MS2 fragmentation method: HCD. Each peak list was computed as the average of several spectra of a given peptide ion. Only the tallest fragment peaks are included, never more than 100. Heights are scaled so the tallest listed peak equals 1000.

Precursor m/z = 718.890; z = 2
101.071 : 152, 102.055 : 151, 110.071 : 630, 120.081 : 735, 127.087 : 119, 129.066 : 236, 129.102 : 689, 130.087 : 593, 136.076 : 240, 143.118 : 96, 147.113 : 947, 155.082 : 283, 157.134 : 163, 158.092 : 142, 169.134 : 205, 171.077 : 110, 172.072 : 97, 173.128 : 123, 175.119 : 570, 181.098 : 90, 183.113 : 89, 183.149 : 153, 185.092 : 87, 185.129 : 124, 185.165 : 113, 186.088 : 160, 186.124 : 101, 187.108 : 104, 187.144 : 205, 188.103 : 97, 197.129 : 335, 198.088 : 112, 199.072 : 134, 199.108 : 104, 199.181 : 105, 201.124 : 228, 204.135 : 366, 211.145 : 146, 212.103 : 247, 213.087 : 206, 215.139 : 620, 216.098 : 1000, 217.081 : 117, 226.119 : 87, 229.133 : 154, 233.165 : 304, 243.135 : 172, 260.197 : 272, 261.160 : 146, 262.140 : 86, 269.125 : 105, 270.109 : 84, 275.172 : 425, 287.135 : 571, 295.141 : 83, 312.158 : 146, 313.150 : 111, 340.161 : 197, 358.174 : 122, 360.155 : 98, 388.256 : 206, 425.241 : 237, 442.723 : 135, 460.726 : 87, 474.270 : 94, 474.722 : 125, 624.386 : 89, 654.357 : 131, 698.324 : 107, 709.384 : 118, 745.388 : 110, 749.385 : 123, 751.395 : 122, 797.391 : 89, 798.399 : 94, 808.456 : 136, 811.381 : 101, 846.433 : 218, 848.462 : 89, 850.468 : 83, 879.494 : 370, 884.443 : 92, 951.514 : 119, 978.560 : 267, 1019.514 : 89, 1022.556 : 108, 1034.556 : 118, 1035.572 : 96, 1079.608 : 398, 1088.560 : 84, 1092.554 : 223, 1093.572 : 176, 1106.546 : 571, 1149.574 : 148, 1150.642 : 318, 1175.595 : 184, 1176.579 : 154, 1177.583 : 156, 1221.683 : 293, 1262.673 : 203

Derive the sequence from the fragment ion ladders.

Precursor at m/z 718.890 and 2+, hence neutral mass 1435.765 Da.

y ions: C-terminus first, starting mass water plus a proton (19.018):
y1 147.113: +128.095 = K
y2 260.197: +113.084 = L/I
y(n) 709.384: +449.187 = an open gap
y(n) 808.456: +99.072 = V
y(n) 879.494: +71.038 = A
y(n) 978.560: +99.066 = V
y(n) 1079.608: +101.048 = T
y(n) 1150.642: +71.034 = A
y(n) 1221.683: +71.041 = A
Whole peptide (MH+) minus the last y ion: 215.09 = tentatively N + T, or Q + S, order unknown

The b-ion series, read from the N-terminus, with a start of 1.007 (one proton):
b2 216.098: +215.091 = tentatively N + T, or Q + S, order unknown
b3 287.135: +71.037 = A
b4 358.174: +71.039 = A
b(n) 1106.546: +748.372 = an open gap
b(n) 1177.583: +71.037 = A
End of the b ladder to MH+ - H2O: 241.18 = tentatively K + L/I, order unknown

Given the precursor mass, the b ion at 1106.546 and the y ion at 709.384 break bonds that are 378.15 apart: an open gap

Reading, N- to C-terminus: [gap 215.091]AATVAV[gap 378.15]ALK (unresolved stretches are given as masses). Read L as L or I.

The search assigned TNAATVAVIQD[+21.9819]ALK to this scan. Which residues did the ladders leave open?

- TN: calculated 215.091, observed 215.091
- IQD[+21.9819]: calculated 378.152, observed 378.15
The peptide's calculated mass is 1435.765 Da.

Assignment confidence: 0.99
Fragment annotation:
Q immonium: 101.071
y1-18: 129.102
y1-17: 130.087
y1: 147.113
a2: 188.103
b2-18: 198.088
b2-17: 199.072
b2: 216.098
y2: 260.197
b3-18: 269.125
b3-17: 270.109
b3: 287.135
b4-18: 340.161
b4: 358.174
y6: 709.384
y7: 808.456
y8: 879.494
y9: 978.560
y10: 1079.608
b11: 1106.546
a12: 1149.574
y11: 1150.642
b12: 1177.583
y12: 1221.683